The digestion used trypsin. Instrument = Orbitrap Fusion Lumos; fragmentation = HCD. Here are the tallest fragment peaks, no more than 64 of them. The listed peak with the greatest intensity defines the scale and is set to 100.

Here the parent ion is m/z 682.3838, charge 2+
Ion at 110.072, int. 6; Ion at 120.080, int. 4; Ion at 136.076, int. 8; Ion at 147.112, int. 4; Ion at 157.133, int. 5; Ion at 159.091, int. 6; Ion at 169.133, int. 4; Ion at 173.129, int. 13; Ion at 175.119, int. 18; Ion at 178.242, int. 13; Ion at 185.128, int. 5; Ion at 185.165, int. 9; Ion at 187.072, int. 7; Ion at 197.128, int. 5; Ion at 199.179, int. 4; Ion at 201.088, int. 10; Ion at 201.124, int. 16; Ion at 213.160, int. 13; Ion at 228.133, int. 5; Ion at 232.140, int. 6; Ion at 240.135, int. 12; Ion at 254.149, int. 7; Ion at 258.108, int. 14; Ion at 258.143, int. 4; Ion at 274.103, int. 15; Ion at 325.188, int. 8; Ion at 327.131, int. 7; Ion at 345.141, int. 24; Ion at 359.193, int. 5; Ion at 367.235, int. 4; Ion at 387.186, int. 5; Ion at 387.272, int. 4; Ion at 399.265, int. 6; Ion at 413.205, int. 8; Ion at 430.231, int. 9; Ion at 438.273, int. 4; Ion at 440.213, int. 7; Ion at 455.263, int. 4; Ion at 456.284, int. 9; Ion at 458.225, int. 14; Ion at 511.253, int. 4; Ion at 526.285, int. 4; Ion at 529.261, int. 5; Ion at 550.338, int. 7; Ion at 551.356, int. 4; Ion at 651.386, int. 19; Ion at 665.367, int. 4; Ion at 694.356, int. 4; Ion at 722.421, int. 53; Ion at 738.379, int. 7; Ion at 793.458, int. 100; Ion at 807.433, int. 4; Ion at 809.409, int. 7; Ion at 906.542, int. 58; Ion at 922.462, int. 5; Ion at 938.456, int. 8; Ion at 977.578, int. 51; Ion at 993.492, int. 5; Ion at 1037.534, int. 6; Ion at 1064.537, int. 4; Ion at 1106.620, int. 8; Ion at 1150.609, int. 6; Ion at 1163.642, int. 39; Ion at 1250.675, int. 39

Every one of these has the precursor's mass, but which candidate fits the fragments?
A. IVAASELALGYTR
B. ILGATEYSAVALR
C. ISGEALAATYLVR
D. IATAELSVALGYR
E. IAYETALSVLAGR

Best fit: C
The b and y ion matches total 4 for A, 3 for B, 15 for C, 3 for D and 4 for E.

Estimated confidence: near certain
What each peak is: 793.458 is y7; 906.542 is y8; 722.421 is y6; 977.578 is y9; 1163.642 is y11; 1250.675 is y12; 345.141 is int. SGEA; 651.386 is y5; 175.119 is y1; 201.124 is b2; 274.103 is int. SGE; 458.225 is b5; 258.108 is int. GEA; 173.129 is a2; 213.160 is int. LV; 240.135 is b3-H2O; 201.088 is int. EA; 430.231 is a5; 185.165 is int. LV-CO; 136.076 is imm(Y); 1106.620 is y10; 440.213 is b5-H2O; 550.338 is y4; 187.072 is int. GE; 359.193 is a4; 387.186 is b4; 157.133 is int. AL-CO; 185.128 is int. AL; 387.272 is y3; 258.143 is b3